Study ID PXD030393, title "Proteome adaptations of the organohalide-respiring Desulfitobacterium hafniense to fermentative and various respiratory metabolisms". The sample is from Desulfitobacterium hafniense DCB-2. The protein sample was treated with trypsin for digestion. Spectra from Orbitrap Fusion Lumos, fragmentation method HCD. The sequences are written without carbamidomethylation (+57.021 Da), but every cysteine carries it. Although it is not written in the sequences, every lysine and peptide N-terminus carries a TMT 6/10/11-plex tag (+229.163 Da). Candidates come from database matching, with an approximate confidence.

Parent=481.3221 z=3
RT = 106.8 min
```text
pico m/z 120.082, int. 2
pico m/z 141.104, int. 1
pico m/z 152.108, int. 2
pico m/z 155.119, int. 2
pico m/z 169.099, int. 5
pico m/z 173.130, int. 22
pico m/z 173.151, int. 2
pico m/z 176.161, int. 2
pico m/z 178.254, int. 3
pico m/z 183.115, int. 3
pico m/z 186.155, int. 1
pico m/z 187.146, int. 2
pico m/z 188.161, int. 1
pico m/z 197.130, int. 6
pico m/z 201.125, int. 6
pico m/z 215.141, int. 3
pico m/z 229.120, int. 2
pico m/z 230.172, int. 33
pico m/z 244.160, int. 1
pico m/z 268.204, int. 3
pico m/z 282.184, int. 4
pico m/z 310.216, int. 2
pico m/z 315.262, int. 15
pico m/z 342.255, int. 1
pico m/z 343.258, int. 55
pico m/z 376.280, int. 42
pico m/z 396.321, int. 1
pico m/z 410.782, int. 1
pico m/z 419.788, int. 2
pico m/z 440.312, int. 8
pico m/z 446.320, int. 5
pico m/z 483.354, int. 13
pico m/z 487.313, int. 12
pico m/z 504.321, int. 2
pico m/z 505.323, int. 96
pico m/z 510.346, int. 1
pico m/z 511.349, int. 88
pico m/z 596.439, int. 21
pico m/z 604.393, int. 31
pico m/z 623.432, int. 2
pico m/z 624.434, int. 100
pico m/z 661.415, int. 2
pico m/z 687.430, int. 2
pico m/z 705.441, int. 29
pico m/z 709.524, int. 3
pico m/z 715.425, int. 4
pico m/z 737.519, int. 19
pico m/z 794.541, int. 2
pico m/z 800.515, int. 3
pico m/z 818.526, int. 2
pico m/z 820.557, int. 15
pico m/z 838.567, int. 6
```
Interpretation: LPALLTVEK
Estimated probability: 99%
Error: +8.5 ppm
Explained intensity: 94%
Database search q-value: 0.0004
Protein match: Electron transfer flavoprotein small subunit (Dhaf_2776, B8FX81)
Measured neutral mass: 1440.944 Da
Order taken from the database: none
Ions assigned: PA-CO internal at 141.104 | PA internal at 169.099 | TV-CO internal at 173.130 | TV-H2O internal at 183.115 | LT-CO internal at 187.146 | LT-H2O internal at 197.130 | TV internal at 201.125 | LT internal at 215.141 | VE internal at 229.120 | tag ion at 230.172 | y2-H2O++ at 244.160 | PAL internal at 282.184 | a1 at 315.262 | b1 at 343.258 | y1 at 376.280 | b2 at 440.312 | a3 at 483.354 | y2-H2O at 487.313 | y2 at 505.323 | b3 at 511.349 | a4 at 596.439 | y3 at 604.393 | b4 at 624.434 | y4-H2O at 687.430 | y4 at 705.441 | a5 at 709.524 | b5 at 737.519 | y5-H2O at 800.515 | y5 at 818.526 | b6-H2O at 820.557 | b6 at 838.567